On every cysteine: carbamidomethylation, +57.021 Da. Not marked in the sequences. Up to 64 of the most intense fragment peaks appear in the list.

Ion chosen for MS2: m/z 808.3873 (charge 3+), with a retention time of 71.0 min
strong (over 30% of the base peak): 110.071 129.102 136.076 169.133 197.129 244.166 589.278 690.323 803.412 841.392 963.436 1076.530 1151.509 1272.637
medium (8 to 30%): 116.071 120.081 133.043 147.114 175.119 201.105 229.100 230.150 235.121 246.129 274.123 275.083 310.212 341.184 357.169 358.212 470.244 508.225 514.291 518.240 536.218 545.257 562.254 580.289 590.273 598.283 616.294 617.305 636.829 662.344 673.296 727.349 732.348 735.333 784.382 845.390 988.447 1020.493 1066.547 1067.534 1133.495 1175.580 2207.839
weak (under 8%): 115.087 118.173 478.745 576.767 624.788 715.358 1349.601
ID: AKESAEPMSGYPVICITACNPK [almost certain, 98%]
Elemental formula: C103H167N27O34S3
Calculated mass: 2422.1331 Da
Precursor mass error: +2.9 ppm
Source protein: FRAS1-related extracellular matrix protein 2 (FREM2, Q5SZK8)
Taxon: Homo sapiens
Order not fixed by the main ion series: A1-E6, P7-G10
Explained peaks: 129.102: y1-H2O; 133.043: immonium C(cam); 136.076: immonium Y; 147.114: y1; 169.133: internal-PV-CO; 197.129: internal-PV; 201.105: internal-PM-CO; 229.100: internal-PM; 235.121: b5-H2O 2+; 244.166: y2; 246.129: internal-IC-CO; 274.123: internal-IC; 275.083: internal-CN; 310.212: internal-PVI; 341.184: y3-NH3; 358.212: y3; 470.244: internal-PVIC; 518.240: y4; 536.218: internal-PMSGY; 589.278: y5; 598.283: b6-H2O; 616.294: b6; 624.788: b12 2+; 636.829: y11 2+; 673.296: y6-NH3; 690.323: y6; 803.412: y7; 963.436: y8; 988.447: b10; 1076.530: y9; 1133.495: b11-H2O; 1151.509: b11; 1175.580: y10; 1272.637: y11

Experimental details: The biological source of the sample is Homo sapiens. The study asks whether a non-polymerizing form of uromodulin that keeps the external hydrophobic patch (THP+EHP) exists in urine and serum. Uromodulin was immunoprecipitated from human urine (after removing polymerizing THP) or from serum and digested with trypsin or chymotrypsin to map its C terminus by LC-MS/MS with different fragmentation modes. Experimental condition: material: urine; method: Orbitrap Exploris 480, FAIMS 3 compensation voltages, 180 min gradient. Proteins were digested with trypsin. Method used for fragmentation: HCD.